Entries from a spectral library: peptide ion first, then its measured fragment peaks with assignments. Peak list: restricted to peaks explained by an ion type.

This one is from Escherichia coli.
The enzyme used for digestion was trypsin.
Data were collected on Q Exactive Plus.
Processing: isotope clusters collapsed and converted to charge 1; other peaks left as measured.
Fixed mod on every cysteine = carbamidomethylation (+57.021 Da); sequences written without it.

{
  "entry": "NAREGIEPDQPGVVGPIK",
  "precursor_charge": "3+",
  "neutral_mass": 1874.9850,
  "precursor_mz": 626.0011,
  "ms2": [[101.071,4.3,"Imm-Q"],[102.055,2.4,"Imm-E"],[129.102,4.3,"y1-H2O"],[147.112,3.9,"y1"],[213.087,14.0,"int(PD)"],[341.146,18.9,"int(PDQ)"],[342.189,2.1,"b3"],[414.270,17.2,"y4"],[513.338,6.1,"y5"],[545.299,5.5,"y11-NH3++"],[641.334,13.0,"b6"],[669.434,6.4,"y7"],[766.479,100.0,"y8"],[770.377,77.0,"b7"],[982.445,19.4,"b9"],[1106.617,12.2,"y11"],[1110.516,10.6,"b10"]]
}
Match probability: 0.99